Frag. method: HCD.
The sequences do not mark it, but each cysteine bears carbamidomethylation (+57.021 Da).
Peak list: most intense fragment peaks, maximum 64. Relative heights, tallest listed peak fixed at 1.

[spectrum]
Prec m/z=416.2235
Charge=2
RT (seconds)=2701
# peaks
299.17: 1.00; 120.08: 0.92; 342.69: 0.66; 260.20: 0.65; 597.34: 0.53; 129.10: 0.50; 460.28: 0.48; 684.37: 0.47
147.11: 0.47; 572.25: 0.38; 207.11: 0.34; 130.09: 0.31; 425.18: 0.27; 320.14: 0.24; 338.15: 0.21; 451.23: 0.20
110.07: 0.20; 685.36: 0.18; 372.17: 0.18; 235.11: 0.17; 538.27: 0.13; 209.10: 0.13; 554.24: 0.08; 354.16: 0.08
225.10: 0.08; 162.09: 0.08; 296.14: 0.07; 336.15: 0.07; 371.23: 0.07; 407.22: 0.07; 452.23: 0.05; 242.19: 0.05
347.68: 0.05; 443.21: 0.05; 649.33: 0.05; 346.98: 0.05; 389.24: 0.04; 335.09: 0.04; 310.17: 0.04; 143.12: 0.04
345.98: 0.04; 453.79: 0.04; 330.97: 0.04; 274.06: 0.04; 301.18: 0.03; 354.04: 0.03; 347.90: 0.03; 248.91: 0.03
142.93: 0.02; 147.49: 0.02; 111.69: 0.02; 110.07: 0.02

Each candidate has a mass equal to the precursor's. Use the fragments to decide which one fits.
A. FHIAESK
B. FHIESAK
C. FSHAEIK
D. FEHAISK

C fits best.

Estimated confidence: very strong
Peak annotations: 147.11 is y1, 260.20 is y2, 389.24 is y3, 460.28 is y4, 597.34 is y5, 299.17 is y5²⁺, 684.37 is y6, 342.69 is y6²⁺, 235.11 is b2, 372.17 is b3, 443.21 is b4, 572.25 is b5, 129.10 is y1-H2O, 130.09 is y1-NH3, 242.19 is y2-H2O, 371.23 is y3-H2O, 354.16 is b3-H2O, 554.24 is b5-H2O, 207.11 is a2, 407.22 is prec-H2O²⁺, 209.10 is int HA, 225.10 is int SH, 296.14 is int SHA, 320.14 is int HAE-H2O, 338.15 is int HAE, 425.18 is int SHAE, 451.23 is int HAEI, 110.07 is Imm-H, 120.08 is Imm-F